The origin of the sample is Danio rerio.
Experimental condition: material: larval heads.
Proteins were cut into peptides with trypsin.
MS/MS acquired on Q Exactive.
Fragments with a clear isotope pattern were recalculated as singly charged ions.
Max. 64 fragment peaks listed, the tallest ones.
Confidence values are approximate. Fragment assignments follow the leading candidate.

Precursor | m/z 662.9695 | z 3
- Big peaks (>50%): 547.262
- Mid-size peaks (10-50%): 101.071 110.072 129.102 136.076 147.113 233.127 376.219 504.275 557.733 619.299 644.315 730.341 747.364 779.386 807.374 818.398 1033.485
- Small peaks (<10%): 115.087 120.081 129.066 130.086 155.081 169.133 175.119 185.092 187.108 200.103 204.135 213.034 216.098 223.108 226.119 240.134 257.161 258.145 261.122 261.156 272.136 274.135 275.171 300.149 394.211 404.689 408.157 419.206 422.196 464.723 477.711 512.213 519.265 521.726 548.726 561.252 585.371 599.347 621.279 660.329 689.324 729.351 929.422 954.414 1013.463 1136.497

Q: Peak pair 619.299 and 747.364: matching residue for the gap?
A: The two peaks differ by 128.065; this matches glutamine (Q), residue mass 128.059.

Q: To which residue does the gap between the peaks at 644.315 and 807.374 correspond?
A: Subtraction gives 163.059, which matches the residue mass of tyrosine (Y) (163.063).

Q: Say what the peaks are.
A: b4 at 547.262, y8 at 818.398, b6 at 807.374, a6 at 779.386, y10 at 1033.485, y1 at 147.113, b5 at 644.315, y1-H2O at 129.102, y7-NH3 at 730.341, internal PY-CO at 233.127, y6 at 619.299, immonium Q at 101.071, y5 at 504.275, immonium Y at 136.076, y7 at 747.364, y3 at 376.219, b4++ at 274.135, internal PYM[Oxidation] at 408.157, y1-NH3 at 130.086, y2-NH3 at 258.145, internal SQ at 216.098, a4 at 519.265, internal PY at 261.122, y2 at 275.171, y9-NH3 at 929.422, y7-H2O at 729.351, b7++ at 477.711, immonium F at 120.081, y9-H2O++ at 464.723, b7 at 954.414, internal GA at 129.066, y2-H2O at 257.161, b2 at 272.136, b3 at 419.206, internal QA at 200.103, internal QP at 226.119

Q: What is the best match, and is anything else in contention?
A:
1) DRFQPYM[Oxidation]SQAQDGATQK, very strong, 99%

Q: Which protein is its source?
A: Apolipoprotein Eb (apoeb, O42364), residues 184 to 200.

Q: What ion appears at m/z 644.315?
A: m/z 644.315 = b5; the first 5 residues (DRFQP), charge 1+.